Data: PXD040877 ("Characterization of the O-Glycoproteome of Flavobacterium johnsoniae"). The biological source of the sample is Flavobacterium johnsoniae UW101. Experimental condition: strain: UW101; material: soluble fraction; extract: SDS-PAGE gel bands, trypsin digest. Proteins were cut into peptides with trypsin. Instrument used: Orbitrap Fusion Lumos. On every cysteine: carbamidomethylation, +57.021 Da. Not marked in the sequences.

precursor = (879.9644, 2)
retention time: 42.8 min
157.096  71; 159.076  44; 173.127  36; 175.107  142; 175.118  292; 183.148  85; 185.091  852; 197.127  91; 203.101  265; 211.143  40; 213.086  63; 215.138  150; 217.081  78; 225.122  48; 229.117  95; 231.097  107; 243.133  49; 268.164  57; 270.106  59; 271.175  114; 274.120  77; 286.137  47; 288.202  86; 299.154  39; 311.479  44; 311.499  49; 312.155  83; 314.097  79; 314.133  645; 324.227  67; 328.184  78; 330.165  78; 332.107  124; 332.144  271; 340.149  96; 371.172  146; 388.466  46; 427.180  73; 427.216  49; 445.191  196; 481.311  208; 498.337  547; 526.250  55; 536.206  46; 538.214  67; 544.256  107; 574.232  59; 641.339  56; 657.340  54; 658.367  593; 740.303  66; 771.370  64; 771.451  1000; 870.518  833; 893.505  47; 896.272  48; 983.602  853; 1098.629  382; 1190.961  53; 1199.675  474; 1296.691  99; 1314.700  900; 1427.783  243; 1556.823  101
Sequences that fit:
1) TTEIDTDLVLCPILR	99%
Modifications: only the fixed ones; Chemical formula: C76H131N19O26S; Calculated monoisotopic mass: 1757.9233 Da; Error: -5.2 ppm; Explained intensity: 88%; Protein: Uracil phosphoribosyltransferase (upp, A5FL52); Observed mass: 1757.914 Da; Order taken from the database: P12-I13
Marked peaks: [(771.451, "y6"), (1314.700, "y11"), (983.602, "y8"), (185.091, "b2-H2O"), (870.518, "y7"), (314.133, "b3-H2O"), (658.367, "y5"), (498.337, "y4"), (1199.675, "y10"), (1098.629, "y9"), (175.118, "y1"), (332.144, "b3"), (203.101, "b2"), (1427.783, "y12"), (481.311, "y4-NH3"), (445.191, "int IDTD"), (215.138, "int EI-CO"), (371.172, "int LCP"), (175.107, "a2"), (332.107, "int DTD"), (271.175, "y2-NH3"), (231.097, "int TE"), (1556.823, "y13"), (1296.691, "y11-H2O"), (229.117, "int ID"), (288.202, "y2"), (183.148, "int PI-CO"), (312.155, "int IDT-H2O"), (314.097, "int DTD-H2O"), (330.165, "int IDT"), (217.081, "int DT"), (328.184, "int DLV"), (274.120, "int LC"), (324.227, "int PIL"), (213.086, "int TE-H2O"), (641.339, "y5-NH3"), (243.133, "int EI"), (427.216, "b4-H2O"), (225.122, "int EI-H2O"), (211.143, "int PI")]